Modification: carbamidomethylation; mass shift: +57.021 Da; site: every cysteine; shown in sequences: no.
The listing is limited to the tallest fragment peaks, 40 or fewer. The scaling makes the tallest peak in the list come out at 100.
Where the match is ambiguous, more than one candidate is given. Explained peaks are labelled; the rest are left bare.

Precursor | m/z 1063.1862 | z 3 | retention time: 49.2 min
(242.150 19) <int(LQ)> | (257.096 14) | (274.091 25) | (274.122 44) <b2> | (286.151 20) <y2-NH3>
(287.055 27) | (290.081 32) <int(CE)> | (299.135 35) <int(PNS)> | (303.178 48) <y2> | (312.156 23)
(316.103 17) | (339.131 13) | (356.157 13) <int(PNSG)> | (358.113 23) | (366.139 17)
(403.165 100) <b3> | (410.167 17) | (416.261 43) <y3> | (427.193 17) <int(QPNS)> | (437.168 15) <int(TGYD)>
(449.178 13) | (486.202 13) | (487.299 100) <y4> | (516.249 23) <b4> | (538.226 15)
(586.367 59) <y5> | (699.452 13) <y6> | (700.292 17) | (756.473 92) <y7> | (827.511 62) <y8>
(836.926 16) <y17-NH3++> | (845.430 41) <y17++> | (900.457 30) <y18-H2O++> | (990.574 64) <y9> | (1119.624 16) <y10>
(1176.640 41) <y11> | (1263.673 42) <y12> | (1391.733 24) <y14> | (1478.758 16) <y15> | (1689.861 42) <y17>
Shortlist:
  LCEITGYDAFSLQPNSGASGEYAGLVAIQR, probability 0.99
Elemental formula: C139H215N37O47S
Theoretical neutral mass: 3186.5292 Da
Precursor mass error: +2.4 ppm
Explained intensity: 82%
Bonds covered: 17 of 29
Protein: Glycine dehydrogenase (decarboxylating) (gcvP, A0AAW4AYF6)
Position in protein: 557-586
Organism: Vibrio anguillarum
Precursor neutral mass: 3186.537 Da
Order taken from the database: L1-C2, T5-Q13, P14-N15, G17-A18, Q29-R30

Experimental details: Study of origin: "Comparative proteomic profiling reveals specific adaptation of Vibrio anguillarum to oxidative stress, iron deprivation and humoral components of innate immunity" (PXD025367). The specimen is from Vibrio anguillarum. Cleavage enzyme: trypsin. These are HCD spectra acquired on Q Exactive.